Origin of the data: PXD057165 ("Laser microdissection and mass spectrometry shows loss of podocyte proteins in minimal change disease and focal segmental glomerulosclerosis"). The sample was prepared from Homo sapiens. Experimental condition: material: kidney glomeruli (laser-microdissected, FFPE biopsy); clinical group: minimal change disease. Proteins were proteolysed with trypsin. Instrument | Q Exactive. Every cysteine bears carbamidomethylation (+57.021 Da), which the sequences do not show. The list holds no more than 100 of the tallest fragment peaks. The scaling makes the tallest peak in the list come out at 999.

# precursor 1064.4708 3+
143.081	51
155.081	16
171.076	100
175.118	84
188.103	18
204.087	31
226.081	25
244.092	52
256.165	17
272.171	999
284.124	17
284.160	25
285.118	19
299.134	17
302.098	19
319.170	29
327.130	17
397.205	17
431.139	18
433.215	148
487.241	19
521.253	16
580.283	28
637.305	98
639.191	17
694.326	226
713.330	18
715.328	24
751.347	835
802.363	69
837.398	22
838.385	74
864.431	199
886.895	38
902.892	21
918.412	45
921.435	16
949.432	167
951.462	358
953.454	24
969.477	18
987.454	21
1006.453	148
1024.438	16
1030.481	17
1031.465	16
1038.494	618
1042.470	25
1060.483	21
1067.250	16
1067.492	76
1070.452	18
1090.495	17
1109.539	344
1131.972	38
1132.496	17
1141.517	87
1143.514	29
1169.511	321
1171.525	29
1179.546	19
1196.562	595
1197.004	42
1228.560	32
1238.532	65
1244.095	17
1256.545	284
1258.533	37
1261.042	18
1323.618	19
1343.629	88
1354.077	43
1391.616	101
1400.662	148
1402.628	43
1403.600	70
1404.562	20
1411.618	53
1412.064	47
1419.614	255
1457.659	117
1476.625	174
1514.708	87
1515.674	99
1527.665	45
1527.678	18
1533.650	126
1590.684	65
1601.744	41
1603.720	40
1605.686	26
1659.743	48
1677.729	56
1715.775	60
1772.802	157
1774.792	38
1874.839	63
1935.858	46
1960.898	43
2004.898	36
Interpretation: VCGR[Methyl]GGGGSFGYSYGGGSGGGFSASSLGGGFGGGSR
Certainty: 85%
Close rivals: other, probability 15%
Modifications: methylation on R4
Elemental formula: C134H195N43O47S
Monoisotopic mass: 3190.3911 Da
Intensity explained: 69%
Bond coverage: 27 of 35
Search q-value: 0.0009
Source protein: Keratin, type I cytoskeletal 9 (KRT9, P35527)
Precursor neutral mass: 3190.391 Da
Annotated peaks: y1+ (175.118) | y3+ (319.170) | y5+ (433.215) | y6+ (580.283) | y7+ (637.305) | y8+ (694.326) | y9+ (751.347) | y10+ (864.431) | y11+ (951.462) | y12+ (1038.494) | y13+ (1109.539) | y14+ (1196.562) | y15+ (1343.629) | y16+ (1400.662) | y17+ (1457.659) | y18+ (1514.708) | y19+ (1601.744) | y21+ (1715.775) | y22+ (1772.802) | y22++ (886.895) | y23+ (1935.858) | b4+ (487.241) | b8+ (715.328) | b9+ (802.363) | b10+ (949.432) | b11+ (1006.453) | b12+ (1169.511) | b13+ (1256.545) | b14+ (1419.614) | b15+ (1476.625) | b16+ (1533.650) | b17+ (1590.684) | b18+ (1677.729) | y14-NH3+ (1179.546) | y24-H2O+ (2004.898) | y29-H2O++ (1258.533) | b13-H2O+ (1238.532) | a10+ (921.435) | a12+ (1141.517) | a14+ (1391.616)